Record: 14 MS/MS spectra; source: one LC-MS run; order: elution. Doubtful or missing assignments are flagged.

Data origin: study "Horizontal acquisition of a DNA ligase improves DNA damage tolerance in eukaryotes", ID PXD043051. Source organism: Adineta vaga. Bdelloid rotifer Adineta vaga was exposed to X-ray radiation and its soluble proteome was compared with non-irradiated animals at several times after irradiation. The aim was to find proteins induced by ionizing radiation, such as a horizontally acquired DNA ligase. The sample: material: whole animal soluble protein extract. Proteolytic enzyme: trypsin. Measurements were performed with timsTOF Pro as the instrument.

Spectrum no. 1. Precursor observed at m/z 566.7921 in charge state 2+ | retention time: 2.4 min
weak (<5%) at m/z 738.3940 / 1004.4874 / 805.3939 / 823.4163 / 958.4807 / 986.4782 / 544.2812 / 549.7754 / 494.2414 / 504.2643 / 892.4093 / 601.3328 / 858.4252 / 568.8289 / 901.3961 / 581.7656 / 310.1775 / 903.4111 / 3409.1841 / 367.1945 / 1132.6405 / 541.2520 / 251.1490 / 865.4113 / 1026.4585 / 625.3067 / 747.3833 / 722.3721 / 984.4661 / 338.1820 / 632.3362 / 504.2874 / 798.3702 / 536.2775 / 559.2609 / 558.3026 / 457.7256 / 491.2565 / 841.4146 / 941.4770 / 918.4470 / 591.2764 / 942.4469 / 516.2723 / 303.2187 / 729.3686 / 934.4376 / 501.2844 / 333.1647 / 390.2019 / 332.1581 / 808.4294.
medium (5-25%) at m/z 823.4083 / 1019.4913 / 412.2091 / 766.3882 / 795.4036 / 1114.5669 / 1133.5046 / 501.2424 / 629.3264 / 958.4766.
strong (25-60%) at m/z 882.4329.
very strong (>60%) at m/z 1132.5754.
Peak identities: b(2) = 251.1490; y(2) = 303.2187; b(3) = 338.1820; b(4) = 501.2424; y(4)-NH3 = 544.2812; y(5) = 632.3362; y(6) = 795.4036; y(7)-NH3 = 865.4113; y(7) = 882.4329; b(8) = 958.4766; y(8) = 1019.4913; precursor = 1132.5754
Top hit: LHSYAEEKR, fairly confident, 90%
Elemental formula: C49H77N15O16
Monoisotopic mass: 1131.5673 Da
Cleavages seen: 6 of 8
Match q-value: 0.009
Residues whose order the peaks leave open: A5-E7
Probable second peptide in the scan: TLREEHGYK/2 at m/z 566.79, with y(2) = 310.1775; b(5) = 629.3264; b(6) = 766.3882; b(7) = 823.4083; y(7) = 918.4470

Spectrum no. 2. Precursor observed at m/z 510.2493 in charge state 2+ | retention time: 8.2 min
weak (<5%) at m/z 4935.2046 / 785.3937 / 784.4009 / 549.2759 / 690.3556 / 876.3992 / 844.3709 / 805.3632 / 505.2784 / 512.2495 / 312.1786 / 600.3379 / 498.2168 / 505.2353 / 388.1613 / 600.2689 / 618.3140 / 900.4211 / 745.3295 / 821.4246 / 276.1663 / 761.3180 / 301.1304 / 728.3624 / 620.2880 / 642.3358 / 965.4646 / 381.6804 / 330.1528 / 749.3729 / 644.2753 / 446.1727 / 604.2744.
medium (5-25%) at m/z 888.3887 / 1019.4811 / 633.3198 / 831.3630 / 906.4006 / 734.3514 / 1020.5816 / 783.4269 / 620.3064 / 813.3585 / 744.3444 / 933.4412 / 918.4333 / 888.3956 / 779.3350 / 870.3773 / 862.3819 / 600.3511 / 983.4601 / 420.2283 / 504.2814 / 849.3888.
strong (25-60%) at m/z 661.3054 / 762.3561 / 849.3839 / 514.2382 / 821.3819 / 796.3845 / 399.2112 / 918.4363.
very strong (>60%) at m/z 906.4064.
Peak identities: y(2) = 312.1786; y(6)^2 = 381.6804; y(3) = 399.2112; y(4) = 514.2382; y(5)-NH3 = 644.2753; y(5) = 661.3054; y(6)-H2O = 744.3444; y(6)-NH3 = 745.3295; y(6) = 762.3561; y(7) = 849.3839; y(8)-H2O = 888.3956; y(8) = 906.4064
Top hit: IGSTFDSHR, confident, 99%
Elemental formula: C43H66N14O15
Monoisotopic mass: 1018.4832 Da
Cleavages seen: 7 of 8
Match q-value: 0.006
Residues whose order the peaks leave open: H8-R9

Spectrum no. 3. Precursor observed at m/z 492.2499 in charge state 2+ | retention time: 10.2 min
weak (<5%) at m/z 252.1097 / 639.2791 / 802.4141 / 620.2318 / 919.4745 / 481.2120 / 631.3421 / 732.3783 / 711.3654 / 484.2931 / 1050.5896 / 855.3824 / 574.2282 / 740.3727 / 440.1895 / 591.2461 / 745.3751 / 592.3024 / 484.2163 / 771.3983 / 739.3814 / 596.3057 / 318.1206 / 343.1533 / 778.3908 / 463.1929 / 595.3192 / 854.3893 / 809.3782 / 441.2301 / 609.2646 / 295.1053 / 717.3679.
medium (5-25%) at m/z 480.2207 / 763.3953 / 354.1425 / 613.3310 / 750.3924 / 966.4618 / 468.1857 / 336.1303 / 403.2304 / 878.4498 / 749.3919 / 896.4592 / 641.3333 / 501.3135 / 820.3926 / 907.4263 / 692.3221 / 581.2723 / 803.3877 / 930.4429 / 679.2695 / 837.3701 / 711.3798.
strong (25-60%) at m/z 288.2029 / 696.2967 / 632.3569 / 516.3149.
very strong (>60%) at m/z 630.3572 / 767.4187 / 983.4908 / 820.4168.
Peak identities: HN internal = 252.1097; y(2) = 288.2029; b(3)-H2O = 336.1303; b(3) = 354.1425; y(3) = 403.2304; a(4) = 440.1895; b(4) = 468.1857; HNLD internal = 480.2207; y(4) = 516.3149; b(5) = 581.2723; y(5)-NH3 = 613.3310; y(5) = 630.3572; b(6)-NH3 = 679.2695; b(6) = 696.2967; y(6)-NH3 = 750.3924; y(6) = 767.4187; b(7) = 809.3782; y(7)-H2O = 878.4498; y(7) = 896.4592; precursor = 983.4908
Top hit: SEHNLDLR, fairly confident, 95%
Elemental formula: C40H66N14O15
Monoisotopic mass: 982.4832 Da
Cleavages seen: 7 of 7
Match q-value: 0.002
Residues whose order the peaks leave open: none

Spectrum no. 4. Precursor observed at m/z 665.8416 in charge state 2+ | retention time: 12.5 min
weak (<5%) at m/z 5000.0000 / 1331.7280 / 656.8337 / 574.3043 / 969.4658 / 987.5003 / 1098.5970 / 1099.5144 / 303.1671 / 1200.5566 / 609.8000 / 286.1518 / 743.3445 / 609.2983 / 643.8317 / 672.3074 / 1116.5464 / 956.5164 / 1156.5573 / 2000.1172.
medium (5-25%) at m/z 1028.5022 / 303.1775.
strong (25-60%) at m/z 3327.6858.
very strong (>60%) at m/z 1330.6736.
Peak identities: y(2)-NH3 = 286.1518; y(2) = 303.1775; y(4) = 574.3043; y(11)^2 = 609.2983; y(11)^2+i = 609.8000; precursor-H2O^2 = 656.8337; y(5)-NH3 = 672.3074; y(6)-NH3 = 743.3445; y(9) = 987.5003; b(10) = 1028.5022; y(10)-NH3 = 1099.5144; y(10) = 1116.5464; b(11) = 1156.5573; y(11)-NH3 = 1200.5566; precursor = 1330.6736
Top hit: ITEGGLADRDQR, confident, 99%
Elemental formula: C53H91N19O21
Monoisotopic mass: 1329.6637 Da
Cleavages seen: 6 of 11
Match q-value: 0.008
Residues whose order the peaks leave open: G4-D8, R9-D10

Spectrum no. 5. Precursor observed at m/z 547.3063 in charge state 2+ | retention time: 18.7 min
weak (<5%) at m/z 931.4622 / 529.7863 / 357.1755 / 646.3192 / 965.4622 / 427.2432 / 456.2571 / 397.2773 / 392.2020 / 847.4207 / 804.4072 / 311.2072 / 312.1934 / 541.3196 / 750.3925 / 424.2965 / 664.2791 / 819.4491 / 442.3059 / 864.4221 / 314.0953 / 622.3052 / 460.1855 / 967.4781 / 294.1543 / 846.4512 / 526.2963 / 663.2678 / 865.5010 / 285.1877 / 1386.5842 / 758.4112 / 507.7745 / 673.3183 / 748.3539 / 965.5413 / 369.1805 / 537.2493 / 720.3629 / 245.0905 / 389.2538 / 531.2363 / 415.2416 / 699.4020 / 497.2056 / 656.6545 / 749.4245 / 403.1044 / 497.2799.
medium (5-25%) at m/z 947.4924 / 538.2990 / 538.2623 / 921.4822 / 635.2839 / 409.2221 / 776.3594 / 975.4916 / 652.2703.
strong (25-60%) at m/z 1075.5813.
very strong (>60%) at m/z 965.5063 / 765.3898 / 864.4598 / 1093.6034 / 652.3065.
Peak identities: b(3)-H2O = 311.2072; b(3)-NH3 = 312.1934; LNE internal = 357.1755; y(3) = 409.2221; b(4)-H2O = 424.2965; b(4) = 442.3059; y(4) = 538.2623; precursor-H2O^2 = 538.2990; y(5)-NH3 = 635.2839; y(5) = 652.3065; y(6) = 765.3898; y(7)-H2O = 846.4512; y(7) = 864.4598; y(8)-H2O = 947.4924; y(8) = 965.5063; precursor = 1093.6034
Top hit: KTVLNESFR, confident, 99%
Elemental formula: C48H80N14O15
Monoisotopic mass: 1092.5928 Da
Cleavages seen: 6 of 8
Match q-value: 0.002
Residues whose order the peaks leave open: S7-R9

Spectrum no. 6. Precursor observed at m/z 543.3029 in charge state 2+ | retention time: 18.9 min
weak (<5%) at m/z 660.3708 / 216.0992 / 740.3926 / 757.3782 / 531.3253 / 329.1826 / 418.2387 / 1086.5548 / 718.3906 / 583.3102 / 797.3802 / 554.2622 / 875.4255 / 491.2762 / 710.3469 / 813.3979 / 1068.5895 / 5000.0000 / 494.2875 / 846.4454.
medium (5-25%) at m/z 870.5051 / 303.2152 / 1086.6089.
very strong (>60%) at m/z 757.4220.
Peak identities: b(2) = 216.0992; y(2) = 303.2152; b(3) = 329.1826; y(3) = 418.2387; y(8)-NH3^2 = 491.2762; y(4) = 531.3253; PEIDK internal = 583.3102; y(5) = 660.3708; y(6)-NH3 = 740.3926; y(6) = 757.4220; y(7) = 870.5051
Top hit: SQIPEIDKR, confident, 98%
Elemental formula: C46H80N14O16
Monoisotopic mass: 1084.5877 Da
Cleavages seen: 6 of 8
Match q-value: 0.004
Residues whose order the peaks leave open: S1-Q2, K8-R9

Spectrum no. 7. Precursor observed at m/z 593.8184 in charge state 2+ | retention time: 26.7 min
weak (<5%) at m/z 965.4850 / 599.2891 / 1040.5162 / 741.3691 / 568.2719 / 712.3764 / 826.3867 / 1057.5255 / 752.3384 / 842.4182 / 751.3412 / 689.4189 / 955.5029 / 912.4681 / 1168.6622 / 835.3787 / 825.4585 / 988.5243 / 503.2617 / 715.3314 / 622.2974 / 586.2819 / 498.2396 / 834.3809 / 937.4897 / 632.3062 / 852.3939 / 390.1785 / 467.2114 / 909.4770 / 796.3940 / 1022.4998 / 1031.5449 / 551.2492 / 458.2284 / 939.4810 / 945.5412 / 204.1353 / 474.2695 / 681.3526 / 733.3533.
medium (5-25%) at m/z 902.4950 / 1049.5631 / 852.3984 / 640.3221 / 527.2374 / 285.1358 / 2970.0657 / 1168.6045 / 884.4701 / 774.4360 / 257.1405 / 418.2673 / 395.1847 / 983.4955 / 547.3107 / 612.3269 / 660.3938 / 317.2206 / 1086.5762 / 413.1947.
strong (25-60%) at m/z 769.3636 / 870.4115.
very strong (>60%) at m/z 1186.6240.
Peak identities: y(2) = 204.1353; y(3) = 317.2206; QNF internal = 390.1785; y(4) = 418.2673; LQNF internal = 503.2617; y(5) = 547.3107; a(5) = 612.3269; b(5) = 640.3221; a(6) = 741.3691; b(6)-NH3 = 752.3384; b(6) = 769.3636; a(7) = 842.4182; b(7)-H2O = 852.3984; b(7) = 870.4115; a(8) = 955.5029; b(8)-H2O = 965.4850; b(8) = 983.4955; b(9)-H2O = 1022.4998; y(9)-H2O = 1031.5449; b(9) = 1040.5162; y(9) = 1049.5631; precursor = 1186.6240
Top hit: HLQNFETLGK, fairly confident, 95%
Elemental formula: C53H83N15O16
Monoisotopic mass: 1185.6142 Da
Cleavages seen: 6 of 9
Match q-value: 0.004
Residues whose order the peaks leave open: L2-F5

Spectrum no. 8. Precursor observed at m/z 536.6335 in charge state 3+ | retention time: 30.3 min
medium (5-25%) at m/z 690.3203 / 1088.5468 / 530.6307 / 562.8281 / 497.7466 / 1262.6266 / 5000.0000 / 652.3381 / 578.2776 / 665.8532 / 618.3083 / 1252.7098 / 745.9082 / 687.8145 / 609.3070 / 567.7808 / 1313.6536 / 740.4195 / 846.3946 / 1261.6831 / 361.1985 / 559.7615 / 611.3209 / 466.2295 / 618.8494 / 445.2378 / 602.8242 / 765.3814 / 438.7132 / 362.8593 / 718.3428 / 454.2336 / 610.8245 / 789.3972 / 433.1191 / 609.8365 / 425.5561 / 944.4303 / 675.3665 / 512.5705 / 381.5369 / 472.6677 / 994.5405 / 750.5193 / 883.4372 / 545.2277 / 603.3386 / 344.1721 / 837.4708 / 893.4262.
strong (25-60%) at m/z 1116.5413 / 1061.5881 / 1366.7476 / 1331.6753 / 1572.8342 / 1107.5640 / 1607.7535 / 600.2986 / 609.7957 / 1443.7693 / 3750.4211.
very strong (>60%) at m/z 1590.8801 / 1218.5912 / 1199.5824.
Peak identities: precursor-H2O^3 = 530.6307; y(9)^2 = 562.8281; b(9)^2 = 567.7808; b(10)-H2O^2 = 609.3070; b(10)-NH3^2 = 609.7957; b(10)^2 = 618.3083; b(11)-H2O^2 = 665.8532; y(11)-NH3^2 = 675.3665; y(12)^2 = 740.4195; b(9)-H2O = 1116.5413; b(10)-NH3 = 1218.5912; y(10) = 1252.7098; b(11)-NH3 = 1331.6753; y(11) = 1366.7476; b(12)-H2O = 1443.7693
Top hit: QLNQHDRLETLIK, leaning, 80%; none of these, doubtful, 20%

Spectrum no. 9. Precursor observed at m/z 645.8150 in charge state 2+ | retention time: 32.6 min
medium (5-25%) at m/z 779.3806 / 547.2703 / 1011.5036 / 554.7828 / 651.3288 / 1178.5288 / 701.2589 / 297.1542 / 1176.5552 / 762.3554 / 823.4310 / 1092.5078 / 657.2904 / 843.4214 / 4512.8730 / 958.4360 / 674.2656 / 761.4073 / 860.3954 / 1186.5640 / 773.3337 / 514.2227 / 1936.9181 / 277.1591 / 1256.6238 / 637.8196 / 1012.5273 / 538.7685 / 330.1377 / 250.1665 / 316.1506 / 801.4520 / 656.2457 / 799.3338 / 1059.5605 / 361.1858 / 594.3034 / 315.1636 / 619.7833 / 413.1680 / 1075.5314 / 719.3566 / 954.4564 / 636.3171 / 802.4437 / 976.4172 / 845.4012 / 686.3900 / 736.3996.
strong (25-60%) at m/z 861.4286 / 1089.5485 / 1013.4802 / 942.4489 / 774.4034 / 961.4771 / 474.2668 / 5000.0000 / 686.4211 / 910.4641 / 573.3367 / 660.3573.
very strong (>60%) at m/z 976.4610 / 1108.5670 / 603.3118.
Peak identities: b(4) = 330.1377; y(3) = 361.1858; y(4) = 474.2668; y(5) = 573.3367; y(6) = 686.4211; b(7)-NH3 = 701.2589; b(8)-H2O = 799.3338; y(7) = 801.4520; y(8) = 961.4771; y(9) = 1075.5314; y(11)-NH3 = 1186.5640
Top hit: SGANC[Carbamidomethyl]DLVLEGR, confident, 98%
Elemental formula: C51H87N17O20S
Monoisotopic mass: 1289.6034 Da
Cleavages seen: 7 of 11
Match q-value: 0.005
Residues whose order the peaks leave open: S1-A3, E10-R12

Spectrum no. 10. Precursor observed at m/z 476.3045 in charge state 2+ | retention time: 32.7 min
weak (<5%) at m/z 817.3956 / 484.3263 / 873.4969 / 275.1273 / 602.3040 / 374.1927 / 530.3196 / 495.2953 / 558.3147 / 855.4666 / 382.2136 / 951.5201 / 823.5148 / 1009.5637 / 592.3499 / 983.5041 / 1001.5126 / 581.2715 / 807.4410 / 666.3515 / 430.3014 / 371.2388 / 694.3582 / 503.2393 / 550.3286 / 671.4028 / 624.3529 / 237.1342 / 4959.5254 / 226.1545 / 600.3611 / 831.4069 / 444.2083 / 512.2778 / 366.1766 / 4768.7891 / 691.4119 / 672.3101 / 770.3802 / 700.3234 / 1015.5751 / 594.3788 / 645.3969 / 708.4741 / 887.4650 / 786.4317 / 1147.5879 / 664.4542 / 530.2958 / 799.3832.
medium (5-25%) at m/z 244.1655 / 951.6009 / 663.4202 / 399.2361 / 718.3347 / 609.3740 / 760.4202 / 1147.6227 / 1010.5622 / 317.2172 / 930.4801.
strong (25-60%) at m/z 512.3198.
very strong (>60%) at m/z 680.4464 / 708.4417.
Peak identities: y(2)-H2O = 226.1545; y(2) = 244.1655; a(3) = 371.2388; b(3)-NH3 = 382.2136; b(3) = 399.2361; a(4) = 484.3263; b(4)-NH3 = 495.2953; b(4) = 512.3198; b(5)-NH3 = 592.3499; b(5) = 609.3740; a(6) = 680.4464; b(6)-NH3 = 691.4119; b(6) = 708.4417; precursor = 951.6009
Top hit: RIELPVPK, leaning, 65%; none of these, doubtful, 35%

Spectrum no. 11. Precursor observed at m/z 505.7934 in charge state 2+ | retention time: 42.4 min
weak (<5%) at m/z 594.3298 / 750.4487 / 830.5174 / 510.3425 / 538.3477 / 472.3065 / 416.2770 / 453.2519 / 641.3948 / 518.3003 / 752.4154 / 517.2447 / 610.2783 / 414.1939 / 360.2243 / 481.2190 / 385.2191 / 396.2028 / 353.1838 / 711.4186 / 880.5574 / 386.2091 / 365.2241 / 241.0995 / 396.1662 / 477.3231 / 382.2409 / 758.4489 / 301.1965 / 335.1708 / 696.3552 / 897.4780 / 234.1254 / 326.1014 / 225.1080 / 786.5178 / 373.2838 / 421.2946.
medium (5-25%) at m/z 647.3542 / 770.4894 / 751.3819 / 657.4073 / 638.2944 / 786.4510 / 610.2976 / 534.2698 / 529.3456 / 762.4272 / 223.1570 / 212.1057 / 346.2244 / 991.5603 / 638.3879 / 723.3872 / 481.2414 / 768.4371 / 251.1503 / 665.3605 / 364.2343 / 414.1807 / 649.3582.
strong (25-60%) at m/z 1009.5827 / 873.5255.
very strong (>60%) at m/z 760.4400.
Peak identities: a(2) = 223.1570; b(2) = 251.1503; b(3)-H2O = 346.2244; b(3) = 364.2343; y(3)-H2O = 385.2191; b(4) = 477.3231; y(4)-NH3 = 517.2447; y(4) = 534.2698; y(5) = 647.3542; y(6) = 760.4400; y(7) = 873.5255
Top hit: HIILMLDR, leaning, 70%; none of these, doubtful, 30%

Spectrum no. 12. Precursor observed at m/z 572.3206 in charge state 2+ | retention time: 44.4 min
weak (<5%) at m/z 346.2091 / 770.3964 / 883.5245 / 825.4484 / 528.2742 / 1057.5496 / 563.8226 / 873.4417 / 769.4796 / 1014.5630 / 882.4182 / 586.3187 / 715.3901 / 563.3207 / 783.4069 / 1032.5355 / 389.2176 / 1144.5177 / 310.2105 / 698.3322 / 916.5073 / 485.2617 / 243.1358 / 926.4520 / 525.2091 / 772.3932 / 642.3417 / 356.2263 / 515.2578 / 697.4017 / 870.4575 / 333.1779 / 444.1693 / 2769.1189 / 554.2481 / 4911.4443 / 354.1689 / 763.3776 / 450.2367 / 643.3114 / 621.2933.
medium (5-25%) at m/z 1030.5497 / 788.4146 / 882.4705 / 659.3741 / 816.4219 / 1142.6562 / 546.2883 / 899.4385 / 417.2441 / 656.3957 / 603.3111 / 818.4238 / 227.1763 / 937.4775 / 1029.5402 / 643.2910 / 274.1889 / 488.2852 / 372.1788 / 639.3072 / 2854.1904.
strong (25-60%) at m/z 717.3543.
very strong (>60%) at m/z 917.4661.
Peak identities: b(2) = 227.1763; LE internal = 243.1358; y(3) = 346.2091; LEE-H2O internal = 354.1689; LEE internal = 372.1788; y(4) = 417.2441; b(4) = 485.2617; y(5)-H2O = 528.2742; y(5) = 546.2883; precursor-H2O^2 = 563.3207; precursor-H2O^2+i = 563.8226; y(6)-NH3 = 642.3417; y(6) = 659.3741; y(7)-H2O = 770.3964; y(7) = 788.4146; y(8)-H2O = 899.4385; y(8) = 917.4661; y(9) = 1030.5497
Top hit: LLEELEAAQK, confident, 99%
Elemental formula: C50H86N12O18
Monoisotopic mass: 1142.6183 Da
Cleavages seen: 7 of 9
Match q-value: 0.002
Residues whose order the peaks leave open: A8-K10

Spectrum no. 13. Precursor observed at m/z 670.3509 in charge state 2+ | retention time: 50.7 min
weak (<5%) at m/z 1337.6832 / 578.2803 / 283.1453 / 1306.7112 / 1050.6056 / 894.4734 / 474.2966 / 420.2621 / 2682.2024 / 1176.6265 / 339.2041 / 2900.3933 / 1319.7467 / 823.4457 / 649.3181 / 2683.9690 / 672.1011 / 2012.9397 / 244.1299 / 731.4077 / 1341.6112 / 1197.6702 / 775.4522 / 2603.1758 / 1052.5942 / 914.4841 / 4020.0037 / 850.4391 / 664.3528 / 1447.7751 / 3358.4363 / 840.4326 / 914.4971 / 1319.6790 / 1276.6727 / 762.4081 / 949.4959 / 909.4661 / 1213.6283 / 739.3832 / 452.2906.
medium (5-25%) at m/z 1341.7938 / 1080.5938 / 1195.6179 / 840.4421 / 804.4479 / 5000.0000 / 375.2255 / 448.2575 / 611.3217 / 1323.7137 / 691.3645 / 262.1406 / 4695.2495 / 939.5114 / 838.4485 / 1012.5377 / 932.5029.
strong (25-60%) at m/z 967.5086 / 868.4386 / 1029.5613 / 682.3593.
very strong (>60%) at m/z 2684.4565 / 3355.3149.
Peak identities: y(2)-NH3 = 244.1299; a(2) = 283.1453; y(5) = 578.2803; y(6) = 691.3645; y(7) = 804.4479; y(8)-H2O = 914.4971; y(8) = 932.5029; y(9)-NH3 = 1012.5377; y(9) = 1029.5613; y(10) = 1176.6265
Top hit: YFPQIIETSNK, fairly confident, 90%
Elemental formula: C62H94N14O19
Monoisotopic mass: 1338.6820 Da
Cleavages seen: 6 of 10
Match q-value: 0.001
Residues whose order the peaks leave open: E7-K11

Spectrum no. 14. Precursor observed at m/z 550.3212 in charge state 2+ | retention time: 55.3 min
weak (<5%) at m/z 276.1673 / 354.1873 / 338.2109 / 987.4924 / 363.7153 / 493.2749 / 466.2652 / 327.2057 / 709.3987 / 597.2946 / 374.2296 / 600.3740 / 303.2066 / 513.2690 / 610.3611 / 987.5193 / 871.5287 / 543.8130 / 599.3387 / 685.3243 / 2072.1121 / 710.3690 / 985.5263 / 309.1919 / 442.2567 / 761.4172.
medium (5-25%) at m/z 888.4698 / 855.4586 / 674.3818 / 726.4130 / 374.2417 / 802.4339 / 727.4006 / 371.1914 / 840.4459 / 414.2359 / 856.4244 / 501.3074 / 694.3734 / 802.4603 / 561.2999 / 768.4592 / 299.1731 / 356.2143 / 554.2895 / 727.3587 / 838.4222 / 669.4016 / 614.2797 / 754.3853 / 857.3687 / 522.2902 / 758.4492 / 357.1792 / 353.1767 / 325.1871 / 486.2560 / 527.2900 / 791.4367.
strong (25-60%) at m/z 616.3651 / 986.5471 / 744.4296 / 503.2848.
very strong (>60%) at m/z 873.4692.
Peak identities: b(3)-H2O = 338.2109; b(3) = 356.2143; LEN internal = 357.1792; y(6)-H2O^2 = 363.7153; LEQ internal = 371.1914; y(3) = 374.2417; b(4)-H2O = 466.2652; y(4)-NH3 = 486.2560; y(4) = 503.2848; y(5)-NH3 = 599.3387; y(5) = 616.3651; b(6) = 726.4130; y(6)-NH3 = 727.4006; y(6) = 744.4296; b(7) = 840.4459; y(7)-H2O = 855.4586; y(7)-NH3 = 856.4244; y(7) = 873.4692; y(8) = 986.5471
Top hit: LLEQLENLK, confident, 99%
Elemental formula: C49H86N12O16
Monoisotopic mass: 1098.6285 Da
Cleavages seen: 7 of 8
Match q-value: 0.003
Residues whose order the peaks leave open: L8-K9